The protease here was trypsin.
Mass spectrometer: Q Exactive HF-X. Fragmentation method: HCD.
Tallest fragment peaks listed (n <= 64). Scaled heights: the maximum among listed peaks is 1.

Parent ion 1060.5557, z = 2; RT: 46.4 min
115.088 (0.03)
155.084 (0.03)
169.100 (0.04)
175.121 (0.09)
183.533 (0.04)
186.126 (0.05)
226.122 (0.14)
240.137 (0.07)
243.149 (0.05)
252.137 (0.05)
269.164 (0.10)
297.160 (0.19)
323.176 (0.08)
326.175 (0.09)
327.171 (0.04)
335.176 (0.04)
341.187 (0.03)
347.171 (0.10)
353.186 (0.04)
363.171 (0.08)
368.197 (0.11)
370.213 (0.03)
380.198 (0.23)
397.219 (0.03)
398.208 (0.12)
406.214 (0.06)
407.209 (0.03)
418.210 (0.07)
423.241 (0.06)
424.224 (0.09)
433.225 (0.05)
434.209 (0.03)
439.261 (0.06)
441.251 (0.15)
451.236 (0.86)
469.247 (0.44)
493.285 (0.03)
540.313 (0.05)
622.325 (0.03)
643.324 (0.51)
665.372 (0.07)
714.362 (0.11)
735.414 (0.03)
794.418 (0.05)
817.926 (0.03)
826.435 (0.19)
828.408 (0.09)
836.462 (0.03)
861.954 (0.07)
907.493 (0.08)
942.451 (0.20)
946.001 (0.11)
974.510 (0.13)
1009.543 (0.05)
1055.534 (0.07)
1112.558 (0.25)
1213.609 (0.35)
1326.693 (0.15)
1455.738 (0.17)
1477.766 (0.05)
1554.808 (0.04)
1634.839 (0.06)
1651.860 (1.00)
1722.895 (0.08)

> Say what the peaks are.
y_1+ at 175.12, y_3+ at 347.17, y_4+ at 418.21, y_6+ at 643.32, y_7+ at 714.36, y_8+ at 828.41, y_9+ at 942.45, y_10+ at 1055.53, y_11+ at 1112.56, y_12+ at 1213.61, y_13+ at 1326.69, y_14+ at 1455.74, y_15+ at 1554.81, y_16+ at 1651.86, y_16++ at 826.44, y_17+ at 1722.90, y_17++ at 861.95, y_19++ at 946.00, y_20++ at 974.51, b_4+ at 327.17, b_5+ at 398.21, b_6+ at 469.25, b_8+ at 665.37, b_9+ at 794.42, b_10+ at 907.49, y_16-NH3+ at 1634.84, y_16-NH3++ at 817.93, b_2-H2O+ at 155.08, b_5-H2O+ at 380.20, b_6-H2O+ at 451.24, a_5+ at 370.21, a_6+ at 441.25, internal-PA at 169.10, internal-PQ at 226.12, internal-PAA at 240.14, internal-APQ at 297.16, internal-PVE at 326.18, internal-APQA at 368.20, internal-PVEI at 439.26, internal-PVEIT at 540.31

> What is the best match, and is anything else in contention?
TAGPAAPVEITGLNNAPQAGDR
Estimated confidence: near certain, 99%
Competing matches: none

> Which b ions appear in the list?
b4, b5, b6, b8, b9 and b10.

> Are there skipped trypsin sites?
No missed cleavages.

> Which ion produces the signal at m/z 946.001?
Peak m/z 946.001 -> y_19++: the last 19 residues (PAAPVEITGLNNAPQAGDR), charge 2+.